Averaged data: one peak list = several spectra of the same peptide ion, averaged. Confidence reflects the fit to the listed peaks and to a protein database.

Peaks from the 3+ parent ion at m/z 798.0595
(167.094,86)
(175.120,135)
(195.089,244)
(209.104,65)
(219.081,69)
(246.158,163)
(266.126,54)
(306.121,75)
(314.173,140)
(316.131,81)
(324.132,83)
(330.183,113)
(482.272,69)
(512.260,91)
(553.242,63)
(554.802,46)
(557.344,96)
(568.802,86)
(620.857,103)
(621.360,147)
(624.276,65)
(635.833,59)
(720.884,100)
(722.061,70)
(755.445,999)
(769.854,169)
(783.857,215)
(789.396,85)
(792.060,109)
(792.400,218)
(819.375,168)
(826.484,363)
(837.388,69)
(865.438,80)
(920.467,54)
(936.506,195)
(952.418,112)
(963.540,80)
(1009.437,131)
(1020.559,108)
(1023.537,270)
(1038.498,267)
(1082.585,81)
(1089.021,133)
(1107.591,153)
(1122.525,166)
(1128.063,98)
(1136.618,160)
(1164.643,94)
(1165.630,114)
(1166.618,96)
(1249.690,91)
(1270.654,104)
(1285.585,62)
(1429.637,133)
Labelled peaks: 755.445: y7; 826.484: y8; 195.089: b2; 792.400: precursor-H2O^3 M+1; 783.857: b15^2; 819.375: b16^2; 1122.525: b11; 246.158: y2; 1107.591: y11; 175.120: y1; 1429.637: b14; 1009.437: b10; 330.183: y3-NH3; 952.418: b9; 792.060: precursor-H2O^3; 1020.559: y10; 1270.654: y12; 720.884: y14^2; 1128.063: y22^2; 557.344: y5; 167.094: a2; 324.132: b3; 963.540: y9; 306.121: b3-H2O; 482.272: y9^2; 837.388: b8; 209.104: HA internal; 624.276: b6; 553.242: b5; 1285.585: b12; 635.833: y12^2; 266.126: GHA internal; 920.467: y18^2
Possible sequences:
#1 HGETQANVDGLYSGHAPTPLTAR, very high, 99%
Modifications: none
Chemical formula: C102H158N32O35
Monoisotopic mass: 2391.1567 Da
Matched intensity: 64%
Order not fixed by the main ion series: T4-Q5, N7-V8, P17-T18, P19-T21

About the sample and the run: The sample originates from Escherichia coli. Fragmentation by HCD.